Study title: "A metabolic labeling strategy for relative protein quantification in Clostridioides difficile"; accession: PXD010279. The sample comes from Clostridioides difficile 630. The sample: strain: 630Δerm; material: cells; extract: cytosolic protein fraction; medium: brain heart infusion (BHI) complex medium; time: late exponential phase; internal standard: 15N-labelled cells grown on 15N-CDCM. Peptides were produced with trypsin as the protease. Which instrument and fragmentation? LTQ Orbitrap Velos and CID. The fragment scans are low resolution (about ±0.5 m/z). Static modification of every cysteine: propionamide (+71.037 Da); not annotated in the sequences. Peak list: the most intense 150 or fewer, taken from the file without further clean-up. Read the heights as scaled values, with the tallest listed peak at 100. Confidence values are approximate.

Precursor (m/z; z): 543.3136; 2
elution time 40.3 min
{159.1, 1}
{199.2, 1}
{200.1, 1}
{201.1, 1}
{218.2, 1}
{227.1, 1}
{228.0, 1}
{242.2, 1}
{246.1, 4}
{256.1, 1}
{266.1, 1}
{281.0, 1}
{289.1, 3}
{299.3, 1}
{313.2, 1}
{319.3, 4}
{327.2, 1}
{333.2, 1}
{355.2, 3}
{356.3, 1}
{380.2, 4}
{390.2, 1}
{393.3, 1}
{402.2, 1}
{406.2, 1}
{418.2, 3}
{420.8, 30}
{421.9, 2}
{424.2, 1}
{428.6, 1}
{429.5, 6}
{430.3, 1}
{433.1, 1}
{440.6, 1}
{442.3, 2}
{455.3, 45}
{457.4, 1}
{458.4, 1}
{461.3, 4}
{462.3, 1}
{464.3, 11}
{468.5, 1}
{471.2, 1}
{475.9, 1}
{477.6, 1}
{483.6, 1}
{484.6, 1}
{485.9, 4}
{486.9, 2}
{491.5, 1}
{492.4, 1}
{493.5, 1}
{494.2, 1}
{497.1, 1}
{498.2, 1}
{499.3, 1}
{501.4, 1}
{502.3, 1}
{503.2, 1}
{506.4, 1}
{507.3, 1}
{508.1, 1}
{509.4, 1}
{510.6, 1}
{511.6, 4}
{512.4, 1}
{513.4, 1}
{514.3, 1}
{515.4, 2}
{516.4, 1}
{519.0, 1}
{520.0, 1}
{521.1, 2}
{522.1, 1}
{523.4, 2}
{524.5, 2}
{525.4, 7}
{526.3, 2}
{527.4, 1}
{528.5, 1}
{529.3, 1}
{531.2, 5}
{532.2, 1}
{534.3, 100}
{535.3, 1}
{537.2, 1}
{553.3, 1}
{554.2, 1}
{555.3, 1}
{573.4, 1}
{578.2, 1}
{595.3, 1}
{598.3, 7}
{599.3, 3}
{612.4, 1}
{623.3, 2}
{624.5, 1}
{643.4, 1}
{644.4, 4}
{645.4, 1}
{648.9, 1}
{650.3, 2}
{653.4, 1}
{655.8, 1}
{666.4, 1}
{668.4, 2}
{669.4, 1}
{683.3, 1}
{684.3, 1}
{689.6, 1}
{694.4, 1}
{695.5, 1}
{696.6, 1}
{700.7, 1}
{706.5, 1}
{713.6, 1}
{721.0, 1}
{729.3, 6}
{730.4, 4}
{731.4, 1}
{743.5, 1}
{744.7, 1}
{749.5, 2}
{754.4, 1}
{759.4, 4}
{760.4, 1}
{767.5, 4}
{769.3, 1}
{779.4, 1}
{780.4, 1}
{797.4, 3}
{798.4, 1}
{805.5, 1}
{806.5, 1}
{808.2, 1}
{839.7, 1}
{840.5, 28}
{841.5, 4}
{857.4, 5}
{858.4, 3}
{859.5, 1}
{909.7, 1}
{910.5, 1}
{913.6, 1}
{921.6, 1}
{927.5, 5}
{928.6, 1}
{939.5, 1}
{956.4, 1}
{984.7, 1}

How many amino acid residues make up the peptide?
It contains 11 residues.

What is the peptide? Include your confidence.
TGSPVILVGDK - 0.99

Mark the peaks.
534.3  precursor-H2O²⁺
455.3  y9-H2O²⁺
420.8  y8²⁺
840.5  y8
464.3  y9²⁺
927.5  y9
531.2  y5
841.5  y8 M+1
246.1  b3
319.3  y3
767.5  b8
644.4  y6
418.2  y4
668.4  b7
532.2  y5 M+1
928.6  y9 M+1
645.4  y6 M+1
669.4  b7 M+1

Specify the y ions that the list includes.
y3, y4, y5, y6, y8 and y9.

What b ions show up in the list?
b3, b7 and b8.

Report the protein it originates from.
Cell wall binding protein cwp13 (cwp13, Q186V9), residues 746 to 756.